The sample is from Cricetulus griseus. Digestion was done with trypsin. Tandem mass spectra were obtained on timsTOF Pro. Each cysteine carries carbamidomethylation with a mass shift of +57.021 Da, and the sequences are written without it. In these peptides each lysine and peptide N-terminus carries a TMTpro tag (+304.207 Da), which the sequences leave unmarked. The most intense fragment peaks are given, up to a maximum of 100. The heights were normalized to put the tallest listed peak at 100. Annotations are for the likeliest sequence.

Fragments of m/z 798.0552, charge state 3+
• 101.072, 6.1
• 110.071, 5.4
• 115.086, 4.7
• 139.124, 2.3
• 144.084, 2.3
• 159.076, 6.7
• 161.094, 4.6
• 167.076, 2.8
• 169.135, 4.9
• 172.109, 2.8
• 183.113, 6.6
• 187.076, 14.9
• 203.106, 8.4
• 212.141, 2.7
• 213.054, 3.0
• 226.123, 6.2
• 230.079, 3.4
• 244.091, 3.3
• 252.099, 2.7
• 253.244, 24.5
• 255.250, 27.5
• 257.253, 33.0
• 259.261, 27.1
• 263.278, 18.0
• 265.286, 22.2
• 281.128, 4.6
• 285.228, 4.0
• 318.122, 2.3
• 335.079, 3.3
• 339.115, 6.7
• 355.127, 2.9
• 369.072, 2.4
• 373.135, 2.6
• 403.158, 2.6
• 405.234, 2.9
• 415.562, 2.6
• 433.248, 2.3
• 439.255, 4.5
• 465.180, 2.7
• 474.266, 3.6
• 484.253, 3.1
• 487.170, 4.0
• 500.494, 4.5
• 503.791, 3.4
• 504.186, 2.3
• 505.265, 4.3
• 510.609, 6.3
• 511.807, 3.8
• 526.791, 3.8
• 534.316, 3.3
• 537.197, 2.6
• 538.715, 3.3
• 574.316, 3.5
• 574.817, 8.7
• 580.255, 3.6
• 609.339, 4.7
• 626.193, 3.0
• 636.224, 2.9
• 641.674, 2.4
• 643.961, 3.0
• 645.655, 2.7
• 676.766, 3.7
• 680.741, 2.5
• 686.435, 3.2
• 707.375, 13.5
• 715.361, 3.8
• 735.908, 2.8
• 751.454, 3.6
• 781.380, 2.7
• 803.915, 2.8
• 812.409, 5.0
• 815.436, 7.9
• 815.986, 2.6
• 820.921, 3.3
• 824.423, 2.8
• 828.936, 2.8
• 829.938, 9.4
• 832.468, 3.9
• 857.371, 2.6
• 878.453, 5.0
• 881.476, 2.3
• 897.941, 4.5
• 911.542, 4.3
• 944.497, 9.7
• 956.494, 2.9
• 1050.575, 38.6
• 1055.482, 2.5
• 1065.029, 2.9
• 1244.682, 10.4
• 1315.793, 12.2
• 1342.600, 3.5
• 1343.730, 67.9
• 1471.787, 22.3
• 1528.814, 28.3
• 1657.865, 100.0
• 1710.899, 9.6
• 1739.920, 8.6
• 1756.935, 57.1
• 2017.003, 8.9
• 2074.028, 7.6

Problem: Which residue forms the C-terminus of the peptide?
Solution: Residue: asparagine (N).

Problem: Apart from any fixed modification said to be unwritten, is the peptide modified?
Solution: No, nothing to report.

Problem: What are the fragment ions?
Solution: 636.224 is y6, 1342.600 is y13, 686.435 is b3 +RPQ, 1050.575 is b6 +YSN, 574.316 is b7 2+ +P, 1244.682 is b8 +P, 1343.730 is b9 +V, 1471.787 is b10 +Q, 1528.814 is b11 +G, 1657.865 is b12 +E, 1756.935 is b13 +V, 944.497 is b14 2+ +M, 2017.003 is b15 +E, 2074.028 is b16 +G, 230.079 is y2-H2O, 487.170 is y5-H2O, 832.468 is b4-NH3, 820.921 is b12-NH3 2+, 1739.920 is b13-NH3, 244.091 is int GAD, 373.135 is int EGAD, 101.072 is immonium Q

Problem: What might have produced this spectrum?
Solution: RPQYSNPPVQGEVMEGADN
Match probability: 99%

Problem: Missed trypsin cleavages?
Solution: No site was missed.

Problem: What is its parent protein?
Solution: Y box protein 1 (Ybx1, A0A8C2LH34), residues 203 to 221 (not unique: other genes encoding it, 1).

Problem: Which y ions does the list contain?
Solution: y6 and y13.